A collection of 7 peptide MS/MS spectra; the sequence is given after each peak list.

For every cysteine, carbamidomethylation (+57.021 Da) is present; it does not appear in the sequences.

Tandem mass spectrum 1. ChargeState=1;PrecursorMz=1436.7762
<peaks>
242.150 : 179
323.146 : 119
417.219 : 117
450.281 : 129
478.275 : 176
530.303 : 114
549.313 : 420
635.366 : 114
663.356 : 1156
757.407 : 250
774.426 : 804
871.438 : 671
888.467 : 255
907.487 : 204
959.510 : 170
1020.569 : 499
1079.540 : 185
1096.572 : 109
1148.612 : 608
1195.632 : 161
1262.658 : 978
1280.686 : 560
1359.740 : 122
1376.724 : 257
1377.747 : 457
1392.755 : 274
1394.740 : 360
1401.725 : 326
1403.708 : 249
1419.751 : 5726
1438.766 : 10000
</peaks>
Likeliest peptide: IQVHANPFLQNR (prob. 99%)
Assignments: b2 = 242.150; internal HAN = 323.146; y3 = 417.219; a4 = 450.281; b4 = 478.275; y4 = 530.303; b5 = 549.313; a6 = 635.366; b6 = 663.356; y6-NH3 = 757.407; y6 = 774.426; y7-NH3 = 871.438; y7 = 888.467; b8 = 907.487; y8 = 959.510; b9 = 1020.569; y9-NH3 = 1079.540; y9 = 1096.572; b10 = 1148.612; y10 = 1195.632; b11 = 1262.658; precursor-NH3 = 1419.751

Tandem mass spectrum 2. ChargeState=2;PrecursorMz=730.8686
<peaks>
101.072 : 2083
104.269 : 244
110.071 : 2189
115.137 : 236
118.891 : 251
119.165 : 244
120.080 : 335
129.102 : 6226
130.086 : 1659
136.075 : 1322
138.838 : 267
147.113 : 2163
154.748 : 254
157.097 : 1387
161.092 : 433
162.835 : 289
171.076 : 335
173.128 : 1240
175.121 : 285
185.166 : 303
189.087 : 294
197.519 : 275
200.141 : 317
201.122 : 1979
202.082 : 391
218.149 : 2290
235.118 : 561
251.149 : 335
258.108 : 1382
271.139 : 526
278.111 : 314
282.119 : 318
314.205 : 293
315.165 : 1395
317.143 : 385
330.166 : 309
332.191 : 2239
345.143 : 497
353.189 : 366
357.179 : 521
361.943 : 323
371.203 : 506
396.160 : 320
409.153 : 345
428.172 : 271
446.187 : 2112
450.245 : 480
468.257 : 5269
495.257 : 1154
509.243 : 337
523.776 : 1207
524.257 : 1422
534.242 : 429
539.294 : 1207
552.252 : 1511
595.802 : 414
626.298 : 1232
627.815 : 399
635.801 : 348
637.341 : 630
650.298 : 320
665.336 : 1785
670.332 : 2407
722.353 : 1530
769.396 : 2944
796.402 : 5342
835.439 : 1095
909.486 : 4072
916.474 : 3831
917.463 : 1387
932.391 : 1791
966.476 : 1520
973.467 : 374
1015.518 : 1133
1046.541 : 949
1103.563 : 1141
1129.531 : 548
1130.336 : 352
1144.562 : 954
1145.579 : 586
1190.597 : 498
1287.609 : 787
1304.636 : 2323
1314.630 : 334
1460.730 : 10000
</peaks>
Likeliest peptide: GVNSGHLGLMYNAK (prob. 99%)
Assignments: imm. H = 110.071; a2 = 129.102; y1-NH3 = 130.086; imm. Y = 136.075; y1 = 147.113; b2 = 157.097; y2-H2O = 200.141; y2-NH3 = 201.122; internal NS = 202.082; y2 = 218.149; internal HL = 251.149; b3 = 271.139; internal YN = 278.111; internal SGH = 282.119; y3-NH3 = 315.165; y3 = 332.191; internal NSGH = 396.160; internal MYN = 409.153; y4 = 495.257; y9++ = 523.776; a6 = 524.257; b6-H2O = 534.242; b6 = 552.252; y11++ = 595.802; y5 = 626.298; a7 = 637.341; b7 = 665.336; b8 = 722.353; y7 = 796.402; b9 = 835.439; y8 = 909.486; b10 = 966.476; y9 = 1046.541; y10 = 1103.563; b11 = 1129.531; y11 = 1190.597; y12-NH3 = 1287.609; y12 = 1304.636; b13 = 1314.630; precursor = 1460.730

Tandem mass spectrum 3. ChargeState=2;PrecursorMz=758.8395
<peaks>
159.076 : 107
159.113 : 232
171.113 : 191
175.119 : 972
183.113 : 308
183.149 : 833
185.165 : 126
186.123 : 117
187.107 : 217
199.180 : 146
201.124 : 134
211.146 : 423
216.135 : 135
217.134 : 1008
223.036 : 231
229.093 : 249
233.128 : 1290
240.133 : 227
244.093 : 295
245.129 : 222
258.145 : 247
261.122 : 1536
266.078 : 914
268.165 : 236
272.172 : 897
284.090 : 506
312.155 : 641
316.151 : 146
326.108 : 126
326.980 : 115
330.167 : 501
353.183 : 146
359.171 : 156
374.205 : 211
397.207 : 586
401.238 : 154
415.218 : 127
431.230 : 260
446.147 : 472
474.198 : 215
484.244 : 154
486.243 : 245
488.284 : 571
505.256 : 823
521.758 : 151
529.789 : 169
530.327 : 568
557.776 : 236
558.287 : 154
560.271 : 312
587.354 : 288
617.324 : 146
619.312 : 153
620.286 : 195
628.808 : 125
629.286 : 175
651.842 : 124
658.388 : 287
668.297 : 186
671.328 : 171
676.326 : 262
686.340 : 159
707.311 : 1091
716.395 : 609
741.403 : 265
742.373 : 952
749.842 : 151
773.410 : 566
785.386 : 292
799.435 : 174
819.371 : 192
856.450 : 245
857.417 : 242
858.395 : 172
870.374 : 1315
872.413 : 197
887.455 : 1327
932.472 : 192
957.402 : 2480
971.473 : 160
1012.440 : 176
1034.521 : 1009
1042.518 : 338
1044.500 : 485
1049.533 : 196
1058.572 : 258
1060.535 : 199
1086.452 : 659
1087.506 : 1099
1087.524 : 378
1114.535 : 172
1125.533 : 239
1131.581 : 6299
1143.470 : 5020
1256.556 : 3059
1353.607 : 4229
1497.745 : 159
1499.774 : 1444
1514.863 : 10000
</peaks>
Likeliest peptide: YPLGESYSDVCAR (prob. 99%)
Assignments: y1 = 175.119; a2 = 233.128; b2 = 261.122; internal PLG = 268.165; b3 = 374.205; internal PLGE = 397.207; b4 = 431.230; y4 = 505.256; b5 = 560.271; y5 = 620.286; b6-H2O = 629.286; y12-H2O++ = 668.297; y6 = 707.311; precursor-H2O++ = 749.842; y7 = 870.374; y8 = 957.402; b9 = 1012.440; y9 = 1086.452; y10 = 1143.470; y11 = 1256.556; y12 = 1353.607

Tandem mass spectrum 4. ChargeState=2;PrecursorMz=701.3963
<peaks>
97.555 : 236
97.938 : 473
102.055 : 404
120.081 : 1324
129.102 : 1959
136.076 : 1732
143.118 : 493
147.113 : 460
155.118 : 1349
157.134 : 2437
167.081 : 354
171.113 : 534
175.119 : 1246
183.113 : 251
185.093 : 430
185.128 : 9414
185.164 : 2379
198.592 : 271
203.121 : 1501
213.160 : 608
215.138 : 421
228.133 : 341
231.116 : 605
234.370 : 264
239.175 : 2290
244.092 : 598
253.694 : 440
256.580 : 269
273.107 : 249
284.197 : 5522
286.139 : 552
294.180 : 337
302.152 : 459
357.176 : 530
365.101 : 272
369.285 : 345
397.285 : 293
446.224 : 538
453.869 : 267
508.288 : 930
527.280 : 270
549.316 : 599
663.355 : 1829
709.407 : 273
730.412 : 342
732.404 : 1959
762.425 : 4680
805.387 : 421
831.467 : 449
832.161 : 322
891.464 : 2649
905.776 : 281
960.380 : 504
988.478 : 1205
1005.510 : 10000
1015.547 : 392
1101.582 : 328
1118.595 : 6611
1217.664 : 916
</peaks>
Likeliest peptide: IAVINEVNNFLR (prob. 99%)
Assignments: imm. E = 102.055; imm. F = 120.081; internal AV-CO = 143.118; a2 = 157.134; internal AV = 171.113; y1 = 175.119; b2 = 185.128; internal VI-CO = 185.164; internal VI = 213.160; internal IN = 228.133; internal NE = 244.092; b3 = 284.197; internal INE = 357.176; a4 = 369.285; b4 = 397.285; y4 = 549.316; y5 = 663.355; y6 = 762.425; y7 = 891.464; y8-NH3 = 988.478; y8 = 1005.510; y9 = 1118.595; y10 = 1217.664

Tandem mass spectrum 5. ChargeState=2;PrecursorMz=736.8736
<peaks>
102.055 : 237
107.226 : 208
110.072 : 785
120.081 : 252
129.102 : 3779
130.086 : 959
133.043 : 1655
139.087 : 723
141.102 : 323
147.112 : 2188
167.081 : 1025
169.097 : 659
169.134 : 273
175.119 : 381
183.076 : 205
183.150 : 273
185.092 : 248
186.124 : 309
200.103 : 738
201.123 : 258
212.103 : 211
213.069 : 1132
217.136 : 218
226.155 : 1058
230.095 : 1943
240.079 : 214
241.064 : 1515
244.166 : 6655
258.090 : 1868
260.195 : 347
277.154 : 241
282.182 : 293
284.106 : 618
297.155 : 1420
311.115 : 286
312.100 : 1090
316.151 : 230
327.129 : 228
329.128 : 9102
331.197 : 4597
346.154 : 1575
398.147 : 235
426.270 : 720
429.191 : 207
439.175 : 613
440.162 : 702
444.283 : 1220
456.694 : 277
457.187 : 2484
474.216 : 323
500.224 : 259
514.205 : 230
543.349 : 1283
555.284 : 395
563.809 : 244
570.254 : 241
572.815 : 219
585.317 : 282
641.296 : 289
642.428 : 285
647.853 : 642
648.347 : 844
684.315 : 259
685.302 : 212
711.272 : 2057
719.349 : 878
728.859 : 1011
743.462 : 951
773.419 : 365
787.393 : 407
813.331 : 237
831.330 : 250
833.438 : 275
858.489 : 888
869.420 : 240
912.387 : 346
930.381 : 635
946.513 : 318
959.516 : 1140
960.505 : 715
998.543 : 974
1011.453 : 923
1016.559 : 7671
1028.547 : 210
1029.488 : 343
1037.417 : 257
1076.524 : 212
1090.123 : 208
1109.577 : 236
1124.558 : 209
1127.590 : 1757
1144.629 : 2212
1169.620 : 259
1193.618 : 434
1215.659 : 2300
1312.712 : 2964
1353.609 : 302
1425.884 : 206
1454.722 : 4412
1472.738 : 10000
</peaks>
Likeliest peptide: CPAQGTDTVVLSPK (prob. 99%)
Assignments: y1-H2O = 129.102; y1-NH3 = 130.086; a1 = 133.043; internal PA-CO = 141.102; y1 = 147.112; internal SP-H2O = 167.081; internal PA = 169.097; internal SP = 185.092; internal AQ = 200.103; internal TV = 201.123; y2-H2O = 226.155; a2 = 230.095; b2-H2O = 240.079; y2 = 244.166; b2 = 258.090; internal PAQ = 297.155; b3-H2O = 311.115; internal DTV = 316.151; b3 = 329.128; y3 = 331.197; y4-H2O = 426.270; a4 = 429.191; b4-H2O = 439.175; b4-NH3 = 440.162; y4 = 444.283; b4 = 457.187; b5 = 514.205; y5 = 543.349; y11-H2O++ = 563.809; internal PAQGTD = 570.254; y11++ = 572.815; y13-H2O++ = 647.853; y13-NH3++ = 648.347; y7 = 743.462; b8 = 831.330; y8 = 858.489; b9-H2O = 912.387; y10-H2O = 998.543; b10-H2O = 1011.453; y10 = 1016.559; y11-NH3 = 1127.590; y11 = 1144.629; y12 = 1215.659; y13 = 1312.712; precursor = 1472.738

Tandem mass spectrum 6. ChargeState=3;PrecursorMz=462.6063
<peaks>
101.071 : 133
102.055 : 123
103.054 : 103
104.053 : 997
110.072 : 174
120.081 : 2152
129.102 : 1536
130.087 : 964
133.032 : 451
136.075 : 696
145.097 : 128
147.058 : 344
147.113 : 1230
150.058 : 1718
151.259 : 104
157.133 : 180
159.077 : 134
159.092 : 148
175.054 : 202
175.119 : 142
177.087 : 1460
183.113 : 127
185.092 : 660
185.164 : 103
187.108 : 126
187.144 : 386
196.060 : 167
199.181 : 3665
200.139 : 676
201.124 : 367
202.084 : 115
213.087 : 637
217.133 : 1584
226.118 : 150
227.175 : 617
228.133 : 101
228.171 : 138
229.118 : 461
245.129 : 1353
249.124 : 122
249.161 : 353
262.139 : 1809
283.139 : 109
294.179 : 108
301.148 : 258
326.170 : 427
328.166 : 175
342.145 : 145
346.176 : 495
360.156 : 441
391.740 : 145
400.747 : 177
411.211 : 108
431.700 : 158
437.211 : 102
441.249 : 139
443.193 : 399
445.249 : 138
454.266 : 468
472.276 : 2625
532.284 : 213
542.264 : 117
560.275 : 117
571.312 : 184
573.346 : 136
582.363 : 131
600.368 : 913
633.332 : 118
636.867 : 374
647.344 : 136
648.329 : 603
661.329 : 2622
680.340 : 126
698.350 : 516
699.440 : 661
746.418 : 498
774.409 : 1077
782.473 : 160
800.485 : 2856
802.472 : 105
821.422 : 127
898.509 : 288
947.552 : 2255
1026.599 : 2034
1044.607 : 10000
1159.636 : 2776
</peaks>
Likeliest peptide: ILDPFTVKPIDK (prob. 99%)
Assignments: imm. F = 120.081; y1-H2O = 129.102; y1-NH3 = 130.087; y1 = 147.113; internal TV-H2O = 183.113; internal DP-CO = 185.092; a2 = 199.181; internal TV = 201.124; internal DP = 213.087; internal PF-CO = 217.133; b2 = 227.175; internal VK = 228.171; internal LD = 229.118; internal PF = 245.129; internal FT = 249.124; y2 = 262.139; internal LDP = 326.170; internal PFT-H2O = 328.166; internal PFT = 346.176; internal DPF = 360.156; y7-H2O++ = 391.740; y7++ = 400.747; y4-H2O = 454.266; y4 = 472.276; y10-H2O++ = 571.312; y5-H2O = 582.363; y5 = 600.368; y11++ = 636.867; y6 = 699.440; y7-H2O = 782.473; y7 = 800.485; y8 = 947.552; y9-H2O = 1026.599; y9 = 1044.607; y10 = 1159.636

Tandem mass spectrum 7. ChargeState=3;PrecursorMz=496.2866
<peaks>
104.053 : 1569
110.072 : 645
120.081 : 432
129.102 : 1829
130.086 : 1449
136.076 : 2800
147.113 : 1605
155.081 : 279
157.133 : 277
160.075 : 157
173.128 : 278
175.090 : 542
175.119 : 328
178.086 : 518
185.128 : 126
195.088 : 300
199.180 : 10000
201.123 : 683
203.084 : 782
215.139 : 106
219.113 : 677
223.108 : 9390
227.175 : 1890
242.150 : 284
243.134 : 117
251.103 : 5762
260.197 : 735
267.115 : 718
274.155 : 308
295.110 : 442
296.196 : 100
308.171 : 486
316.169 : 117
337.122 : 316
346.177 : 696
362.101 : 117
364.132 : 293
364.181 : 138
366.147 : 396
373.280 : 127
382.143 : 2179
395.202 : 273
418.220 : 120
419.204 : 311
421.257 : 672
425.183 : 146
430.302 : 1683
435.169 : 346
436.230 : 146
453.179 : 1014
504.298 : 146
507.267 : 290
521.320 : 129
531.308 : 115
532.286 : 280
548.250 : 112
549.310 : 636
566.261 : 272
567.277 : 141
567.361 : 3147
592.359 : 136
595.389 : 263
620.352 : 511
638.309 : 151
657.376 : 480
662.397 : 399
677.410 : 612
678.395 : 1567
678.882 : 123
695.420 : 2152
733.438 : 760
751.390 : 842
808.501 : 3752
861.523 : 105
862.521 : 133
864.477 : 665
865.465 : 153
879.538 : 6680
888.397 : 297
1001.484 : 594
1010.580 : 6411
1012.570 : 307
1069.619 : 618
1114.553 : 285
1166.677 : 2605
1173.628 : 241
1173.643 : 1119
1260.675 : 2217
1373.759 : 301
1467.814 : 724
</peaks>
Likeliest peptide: IISYMAIQHGLIK (prob. 99%)
Assignments: imm. M = 104.053; imm. H = 110.072; y1-H2O = 129.102; y1-NH3 = 130.086; imm. Y = 136.076; y1 = 147.113; internal AI-CO = 157.133; internal IS-CO = 173.128; internal MA-CO = 175.090; internal AI = 185.128; internal HG = 195.088; a2 = 199.180; internal IS = 201.123; internal MA = 203.084; internal SY-CO = 223.108; b2 = 227.175; internal IQ = 242.150; internal SY = 251.103; y2 = 260.197; internal YM-CO = 267.115; internal YM = 295.110; b3-H2O = 296.196; internal HGL = 308.171; internal MAI = 316.169; internal SYM-H2O = 364.132; internal YMA = 366.147; y3 = 373.280; internal SYM = 382.143; internal HGLI = 421.257; y4 = 430.302; internal IQHG = 436.230; internal SYMA = 453.179; y5 = 567.361; y6-NH3 = 678.395; y6 = 695.420; y7 = 808.501; y8-NH3 = 862.521; y8 = 879.538; y9 = 1010.580; y10 = 1173.643; y11 = 1260.675; y12 = 1373.759

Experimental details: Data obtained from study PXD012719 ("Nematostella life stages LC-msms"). The sample derives from Nematostella vectensis. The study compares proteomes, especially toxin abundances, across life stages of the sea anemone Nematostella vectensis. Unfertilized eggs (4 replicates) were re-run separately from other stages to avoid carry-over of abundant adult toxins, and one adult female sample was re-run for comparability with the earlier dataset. For digestion, trypsin was used. Spectrometer: Q Exactive. Multiply charged fragments may be listed at their singly charged m/z, since the data were charge-deconvoluted.